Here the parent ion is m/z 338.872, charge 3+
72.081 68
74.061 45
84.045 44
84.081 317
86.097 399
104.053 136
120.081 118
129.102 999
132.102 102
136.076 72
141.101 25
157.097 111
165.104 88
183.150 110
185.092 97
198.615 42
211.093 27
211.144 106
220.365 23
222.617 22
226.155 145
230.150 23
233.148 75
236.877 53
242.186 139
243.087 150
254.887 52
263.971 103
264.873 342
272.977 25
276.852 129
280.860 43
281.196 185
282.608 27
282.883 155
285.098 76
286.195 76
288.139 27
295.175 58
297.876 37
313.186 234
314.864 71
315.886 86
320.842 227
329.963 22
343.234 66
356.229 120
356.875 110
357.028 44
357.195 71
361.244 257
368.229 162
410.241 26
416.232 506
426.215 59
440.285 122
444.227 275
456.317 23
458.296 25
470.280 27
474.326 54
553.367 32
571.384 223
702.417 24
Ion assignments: 132.102 y1; 233.148 y2; 361.244 y3; 474.326 y4; 571.384 y5; 286.195 y5^2; 702.417 y6; 185.092 b2; 313.186 b3; 157.097 b3^2; 444.227 b4; 222.617 b4^2; 343.234 y3-H2O; 456.317 y4-H2O; 553.367 y5-H2O; 295.175 b3-H2O; 426.215 b4-H2O; 416.232 a4; 357.195 PKM internal; 440.285 PLKT internal; 470.280 KMPL internal; 74.061 immonium T; 84.081 immonium K-NH3; 86.097 immonium L/I; 104.053 immonium M
Possible peptides:
#1 SPKMPLKTL - very high, 99%
Modified residues: none | Elemental formula: C46H83N11O12S | Monoisotopic mass: 1013.5943 Da | Backbone bonds with an ion: 7 of 8 | Protein: E3 ubiquitin-protein ligase RNF213 (RNF213, Q63HN8) | Position in protein: 2852-2860 | Species: Homo sapiens | Observed mass: 1013.594 Da | Order not shown by the fragments: S1-P2

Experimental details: The analysed material came from Homo sapiens. Sample conditions: extract: MHC class I immunoprecipitated peptides. No enzymatic digestion preceded the measurement of these peptides. Run on orbitrap.